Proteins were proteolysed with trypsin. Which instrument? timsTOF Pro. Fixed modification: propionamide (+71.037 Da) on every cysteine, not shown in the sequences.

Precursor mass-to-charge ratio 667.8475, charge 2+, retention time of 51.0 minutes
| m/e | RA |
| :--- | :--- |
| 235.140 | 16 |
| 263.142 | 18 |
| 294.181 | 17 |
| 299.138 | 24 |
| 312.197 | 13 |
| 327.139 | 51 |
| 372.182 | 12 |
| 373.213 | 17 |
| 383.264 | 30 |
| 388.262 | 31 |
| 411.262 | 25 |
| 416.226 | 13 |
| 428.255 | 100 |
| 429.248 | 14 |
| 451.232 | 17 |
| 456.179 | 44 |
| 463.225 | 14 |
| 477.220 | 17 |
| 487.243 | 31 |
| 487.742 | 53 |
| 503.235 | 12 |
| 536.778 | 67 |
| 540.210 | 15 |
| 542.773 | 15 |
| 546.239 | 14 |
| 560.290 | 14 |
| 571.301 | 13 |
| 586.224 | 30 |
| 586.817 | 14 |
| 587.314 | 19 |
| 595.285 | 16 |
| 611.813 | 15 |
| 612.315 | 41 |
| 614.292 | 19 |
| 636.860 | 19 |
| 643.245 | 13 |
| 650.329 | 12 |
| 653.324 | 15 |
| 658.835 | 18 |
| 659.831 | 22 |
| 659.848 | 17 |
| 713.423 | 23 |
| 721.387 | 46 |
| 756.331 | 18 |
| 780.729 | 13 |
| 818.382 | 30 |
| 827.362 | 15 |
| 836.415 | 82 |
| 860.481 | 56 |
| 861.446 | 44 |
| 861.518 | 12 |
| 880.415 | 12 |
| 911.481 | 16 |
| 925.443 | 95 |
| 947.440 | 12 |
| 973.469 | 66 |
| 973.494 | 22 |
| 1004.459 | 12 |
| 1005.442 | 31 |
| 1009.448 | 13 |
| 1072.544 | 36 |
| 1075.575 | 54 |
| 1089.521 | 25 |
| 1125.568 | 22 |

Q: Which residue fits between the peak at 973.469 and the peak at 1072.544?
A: The spacing comes out at 99.075. That corresponds to valine (V), residue mass 99.068.

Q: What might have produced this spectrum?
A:
1. YVVHDGFEGLAK (very high, 99%)

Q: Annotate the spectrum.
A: 235.140 (a2); 263.142 (b2); 388.262 (y4); 451.232 (VVHD internal); 487.243 (y9²⁺); 536.778 (y10²⁺); 614.292 (b5); 658.835 (precursor-H2O²⁺); 721.387 (y7); 818.382 (b7); 836.415 (y8); 947.440 (b8); 973.469 (y9); 1004.459 (b9); 1072.544 (y10)

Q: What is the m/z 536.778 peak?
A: m/z 536.778 = y10²⁺; the last 10 residues (VHDGFEGLAK), charge 2+.

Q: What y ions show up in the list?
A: y4, y7, y8, y9 and y10.

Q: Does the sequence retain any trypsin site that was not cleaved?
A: Zero missed sites.